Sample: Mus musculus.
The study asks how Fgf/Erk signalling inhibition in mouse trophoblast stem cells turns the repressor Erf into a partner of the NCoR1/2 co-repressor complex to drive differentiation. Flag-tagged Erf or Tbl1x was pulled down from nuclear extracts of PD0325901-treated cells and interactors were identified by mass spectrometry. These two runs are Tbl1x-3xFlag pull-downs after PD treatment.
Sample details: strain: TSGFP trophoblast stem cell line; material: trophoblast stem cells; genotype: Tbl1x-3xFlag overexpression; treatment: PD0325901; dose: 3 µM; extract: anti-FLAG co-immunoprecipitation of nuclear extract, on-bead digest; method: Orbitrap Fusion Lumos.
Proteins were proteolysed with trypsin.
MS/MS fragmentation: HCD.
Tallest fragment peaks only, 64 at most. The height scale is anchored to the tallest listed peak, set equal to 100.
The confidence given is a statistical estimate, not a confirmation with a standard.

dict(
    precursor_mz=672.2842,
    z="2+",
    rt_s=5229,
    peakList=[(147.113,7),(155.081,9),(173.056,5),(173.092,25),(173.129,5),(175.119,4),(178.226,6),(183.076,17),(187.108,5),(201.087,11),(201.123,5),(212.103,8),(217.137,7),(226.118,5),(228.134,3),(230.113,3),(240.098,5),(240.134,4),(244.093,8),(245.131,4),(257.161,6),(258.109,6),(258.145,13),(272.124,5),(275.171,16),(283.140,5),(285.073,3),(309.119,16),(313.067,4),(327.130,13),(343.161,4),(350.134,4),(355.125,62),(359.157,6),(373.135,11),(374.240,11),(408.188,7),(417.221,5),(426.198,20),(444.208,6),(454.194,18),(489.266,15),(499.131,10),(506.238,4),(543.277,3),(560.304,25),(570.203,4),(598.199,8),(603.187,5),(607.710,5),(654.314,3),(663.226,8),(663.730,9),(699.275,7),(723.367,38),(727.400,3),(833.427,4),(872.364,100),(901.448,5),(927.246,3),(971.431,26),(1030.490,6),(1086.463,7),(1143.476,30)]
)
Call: EAGDVC[+45.9877]YADVQK, secure
Calculated monoisotopic mass: 1342.5533 Da | Explained intensity: 71% | Cleavages seen: 10 of 11 | Order not fixed by the main ion series: E1-A2
Annotation: 147.113 is y1 | 275.171 is y2 | 374.240 is y3 | 489.266 is y4 | 560.304 is y5 | 723.367 is y6 | 872.364 is y7 | 971.431 is y8 | 1086.463 is y9 | 1143.476 is y10 | 201.087 is b2 | 258.109 is b3 | 373.135 is b4 | 257.161 is y2-H2O | 258.145 is y2-NH3 | 543.277 is y5-NH3 | 183.076 is b2-H2O | 240.098 is b3-H2O | 355.125 is b4-H2O | 454.194 is b5-H2O | 603.187 is b6-H2O | 173.092 is a2 | 230.113 is a3 | 173.056 is int. GD | 228.134 is int. VQ | 244.093 is int. AGD | 272.124 is int. GDV | 285.073 is int. C[+45.9877]Y-CO | 313.067 is int. C[+45.9877]Y | 343.161 is int. DVQ | 350.134 is int. YAD | 499.131 is int. C[+45.9877]YAD